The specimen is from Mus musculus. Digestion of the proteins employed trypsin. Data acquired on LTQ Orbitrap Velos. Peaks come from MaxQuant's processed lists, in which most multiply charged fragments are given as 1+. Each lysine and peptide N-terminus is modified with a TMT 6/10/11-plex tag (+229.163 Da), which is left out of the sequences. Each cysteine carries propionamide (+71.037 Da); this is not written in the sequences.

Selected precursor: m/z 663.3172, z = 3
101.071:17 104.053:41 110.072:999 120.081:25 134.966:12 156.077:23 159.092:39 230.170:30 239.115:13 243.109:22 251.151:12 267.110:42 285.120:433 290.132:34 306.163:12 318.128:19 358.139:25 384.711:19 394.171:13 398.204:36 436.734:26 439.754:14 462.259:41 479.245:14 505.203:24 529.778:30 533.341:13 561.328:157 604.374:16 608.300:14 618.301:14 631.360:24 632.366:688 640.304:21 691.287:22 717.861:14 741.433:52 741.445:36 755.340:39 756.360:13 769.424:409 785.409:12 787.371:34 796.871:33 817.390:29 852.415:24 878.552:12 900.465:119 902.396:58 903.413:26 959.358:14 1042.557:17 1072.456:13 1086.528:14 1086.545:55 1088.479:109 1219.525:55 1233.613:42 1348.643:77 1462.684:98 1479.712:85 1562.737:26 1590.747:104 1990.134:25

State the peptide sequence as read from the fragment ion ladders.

The neutral mass is 1986.930 Da for the 3+ precursor at m/z 663.3172.

y series read C-terminus first; origin at water plus a proton (19.018):
y2 285.120: +266.102 = maybe E + H; order not shown
y3 398.204: +113.084 = L/I
y5 640.304: +242.100 = maybe N + Q; order not shown
y6 755.340: +115.036 = D
y7 902.396: +147.056 = F
y8 1088.479: +186.083 = W
y9 1219.525: +131.046 = M
The whole peptide (MH+) lies 768.41 above the last y ion, matching a gap of unknown composition

b ions in order from the N-terminus, measured from a proton (1.007):
b2 462.259: +461.252 = maybe M + T, after taking off the terminal +229.16; order not shown
b3 561.328: +99.069 = V
b4 632.366: +71.038 = A
b5 769.424: +137.058 = H
b6 900.465: +131.041 = M
b7 1086.545: +186.080 = W
b8 1233.613: +147.068 = F
b9 1348.643: +115.030 = D
b10 1462.684: +114.041 = N
b11 1590.747: +128.063 = Q
Step from the last b ion to MH+ less water: 379.18 = a gap of unknown composition

Result: [461.252 Da]VAHMWFDNQL[266.102 Da], incomplete where a mass is shown. Mass does not tell L from I, so L stands for either.

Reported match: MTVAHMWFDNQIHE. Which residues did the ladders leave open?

(tmt)-MT accounts for the 461.252 gap (calc. 461.251).
HE accounts for the 266.102 gap (calc. 266.102).
Calculated mass 1986.928 Da; observed 1986.930 Da.

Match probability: 99%
Assignments:
* 101.071 = Q immonium
* 104.053 = M immonium
* 110.072 = H immonium
* 120.081 = F immonium
* 159.092 = W immonium
* 230.170 = cleaved tag
* 243.109 = internal NQ
* 251.151 = internal IH
* 267.110 = y2-H2O
* 285.120 = y2
* 290.132 = internal MW-CO
* 318.128 = internal MW
* 358.139 = internal DNQ
* 398.204 = y3
* 462.259 = b2
* 505.203 = internal FDNQ
* 561.328 = b3
* 604.374 = a4
* 608.300 = b8-H2O²⁺
* 632.366 = b4
* 640.304 = y5
* 741.433 = a5
* 755.340 = y6
* 769.424 = b5
* 852.415 = b12²⁺
* 900.465 = b6
* 902.396 = y7
* 1086.545 = b7
* 1088.479 = y8
* 1219.525 = y9
* 1233.613 = b8
* 1348.643 = b9
* 1462.684 = b10
* 1590.747 = b11